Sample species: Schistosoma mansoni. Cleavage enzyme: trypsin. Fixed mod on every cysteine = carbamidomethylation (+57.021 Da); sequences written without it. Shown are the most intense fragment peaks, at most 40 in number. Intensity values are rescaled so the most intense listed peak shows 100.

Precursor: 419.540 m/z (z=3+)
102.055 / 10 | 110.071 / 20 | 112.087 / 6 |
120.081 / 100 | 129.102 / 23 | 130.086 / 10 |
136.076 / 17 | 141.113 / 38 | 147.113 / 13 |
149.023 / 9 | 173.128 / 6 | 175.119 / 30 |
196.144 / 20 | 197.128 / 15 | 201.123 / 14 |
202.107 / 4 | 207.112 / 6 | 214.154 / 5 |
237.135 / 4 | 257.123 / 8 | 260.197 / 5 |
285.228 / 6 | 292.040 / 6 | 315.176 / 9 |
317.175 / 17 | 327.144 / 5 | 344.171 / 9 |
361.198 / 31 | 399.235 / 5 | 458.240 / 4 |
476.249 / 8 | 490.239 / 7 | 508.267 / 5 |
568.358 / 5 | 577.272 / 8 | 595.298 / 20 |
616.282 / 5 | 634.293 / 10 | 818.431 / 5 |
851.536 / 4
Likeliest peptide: KAFEFGSEWR (99%)
Elemental formula: C59H81N15O16; Explained intensity: 43%; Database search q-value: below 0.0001; Measured neutral mass: 1255.598 Da
What each peak is:
E immonium 102.055
R-NH3 immonium 112.087
F immonium 120.081
y1 175.119
y2-NH3 344.171
y2 361.198
b4-H2O 458.240
b4 476.249
y3 490.239
y4 577.272
y5-H2O 616.282
y5 634.293